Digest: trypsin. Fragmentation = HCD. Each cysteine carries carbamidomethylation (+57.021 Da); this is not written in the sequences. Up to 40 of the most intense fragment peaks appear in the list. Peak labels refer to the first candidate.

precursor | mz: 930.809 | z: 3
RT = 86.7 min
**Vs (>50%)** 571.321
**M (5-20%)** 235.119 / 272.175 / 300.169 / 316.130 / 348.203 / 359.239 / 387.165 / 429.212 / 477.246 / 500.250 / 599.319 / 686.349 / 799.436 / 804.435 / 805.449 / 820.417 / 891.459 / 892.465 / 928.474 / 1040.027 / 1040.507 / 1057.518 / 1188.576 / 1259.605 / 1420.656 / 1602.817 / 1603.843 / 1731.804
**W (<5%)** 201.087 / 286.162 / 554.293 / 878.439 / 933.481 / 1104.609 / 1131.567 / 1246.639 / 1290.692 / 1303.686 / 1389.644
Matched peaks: y3+ at 359.239, y5+ at 571.321, y5++ at 286.162, y6+ at 686.349, y7+ at 799.436, y8+ at 928.474, y9+ at 1057.518, y10+ at 1188.576, y11+ at 1259.605, y15+ at 1731.804, y18++ at 1040.027, b2+ at 300.169, b3+ at 429.212, b4+ at 500.250, b5+ at 599.319, y5-NH3+ at 554.293, y9-NH3+ at 1040.507, a2+ at 272.175, internal EA at 201.087, internal PH at 235.119, internal WE at 316.130, internal LPH at 348.203, internal WEA at 387.165, internal PHLE at 477.246
Peptide candidates:
- IWEAVLPHLETLEAMEELDPDALR [99%]
Mods: none; Explained intensity: 78%; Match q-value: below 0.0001; Residues whose order the peaks leave open: I1-W2, P7-L9, E10-E13, P20-D21, A22-R24